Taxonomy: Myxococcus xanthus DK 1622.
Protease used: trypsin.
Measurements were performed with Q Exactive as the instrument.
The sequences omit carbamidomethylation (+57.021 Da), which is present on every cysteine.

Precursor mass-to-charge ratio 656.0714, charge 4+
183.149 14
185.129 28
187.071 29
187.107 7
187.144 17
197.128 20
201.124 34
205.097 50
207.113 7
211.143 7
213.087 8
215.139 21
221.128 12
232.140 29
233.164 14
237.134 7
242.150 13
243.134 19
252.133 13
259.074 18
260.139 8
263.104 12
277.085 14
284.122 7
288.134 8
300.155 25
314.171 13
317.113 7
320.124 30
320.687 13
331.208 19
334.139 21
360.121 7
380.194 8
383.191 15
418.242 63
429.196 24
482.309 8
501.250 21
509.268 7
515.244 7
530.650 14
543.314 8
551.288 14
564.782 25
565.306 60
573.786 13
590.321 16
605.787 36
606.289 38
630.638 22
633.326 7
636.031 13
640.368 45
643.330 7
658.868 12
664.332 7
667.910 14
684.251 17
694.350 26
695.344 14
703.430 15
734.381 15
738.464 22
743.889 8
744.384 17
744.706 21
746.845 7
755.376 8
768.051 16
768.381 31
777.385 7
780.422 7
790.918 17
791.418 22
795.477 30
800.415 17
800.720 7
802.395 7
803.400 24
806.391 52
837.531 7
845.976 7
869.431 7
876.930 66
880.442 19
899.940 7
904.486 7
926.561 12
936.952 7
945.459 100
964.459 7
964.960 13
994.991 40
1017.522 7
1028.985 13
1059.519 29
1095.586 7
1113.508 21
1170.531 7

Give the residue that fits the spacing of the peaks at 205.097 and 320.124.
The separation is 115.027, consistent with aspartate (D) at residue mass 115.027.

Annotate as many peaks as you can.
232.140 -> y2 +GR; 331.208 -> y3 +V; 418.242 -> y4 +S; 565.306 -> y5 +F; 694.350 -> y6 +E; 746.845 -> y13 2+; 803.400 -> y14 2+ +L; 876.930 -> y15 2+ +F; 945.459 -> y16 2+ +H; 630.638 -> y16 3+; 994.991 -> y17 2+ +V; 1059.519 -> y18 2+ +E; 744.384 -> y19 3+ +L; 768.051 -> y20 3+ +A; 806.391 -> y21 3+ +D; 205.097 -> b2 +GF; 320.124 -> b3 +D; 643.330 -> b11 2+; 899.940 -> b16 2+; 964.459 -> b17 2+ +E; 1028.985 -> b18 2+ +E; 936.952 -> y16-NH3 2+; 300.155 -> internal DAL; 314.171 -> internal ALE; 334.139 -> internal FDA; 429.196 -> internal DALE; 768.381 -> y20 3+ isotope; 964.960 -> b17 2+ isotope

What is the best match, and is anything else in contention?
1) GFDALEVHFLRPETEGEEFSVGR	high, 99%

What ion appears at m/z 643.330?
m/z: 643.330 | Ion: b11 2+ | Description: the first 11 residues (GFDALEVHFLR), charge 2+